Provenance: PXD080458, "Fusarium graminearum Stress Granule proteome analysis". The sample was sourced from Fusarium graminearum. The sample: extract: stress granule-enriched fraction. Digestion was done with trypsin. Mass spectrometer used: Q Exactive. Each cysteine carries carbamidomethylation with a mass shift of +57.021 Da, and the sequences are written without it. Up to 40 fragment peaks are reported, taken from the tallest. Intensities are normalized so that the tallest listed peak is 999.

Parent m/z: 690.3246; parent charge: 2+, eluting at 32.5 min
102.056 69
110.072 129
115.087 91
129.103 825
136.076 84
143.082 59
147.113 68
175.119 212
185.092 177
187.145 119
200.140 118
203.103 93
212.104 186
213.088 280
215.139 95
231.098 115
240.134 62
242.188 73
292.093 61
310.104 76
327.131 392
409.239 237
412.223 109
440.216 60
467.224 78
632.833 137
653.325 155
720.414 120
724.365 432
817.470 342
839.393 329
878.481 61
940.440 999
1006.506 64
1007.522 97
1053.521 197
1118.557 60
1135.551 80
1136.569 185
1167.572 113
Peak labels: y1 at 175.119, y3 at 467.224, y5 at 653.325, y6 at 724.365, y7 at 839.393, y8 at 940.440, y9 at 1053.521, y10 at 1167.572, b2 at 213.088, b3 at 327.131, b4 at 440.216, b3-NH3 at 310.104, a2 at 185.092, a4 at 412.223, internal IT-CO at 187.145, internal PN at 212.104, internal IT at 215.139, immonium E at 102.056, immonium Y at 136.076
Interpretation: DPNITDASVYER
Conf.: 99%
Alternatives: nothing close
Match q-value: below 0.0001; From protein: Uncharacterized protein (FUG_LOCUS355961, A0A2H3FKQ9); Location: 37-48; Organism: Gibberella zeae; Stretches of unproven order: D1-P2, S8-V9, Y10-E11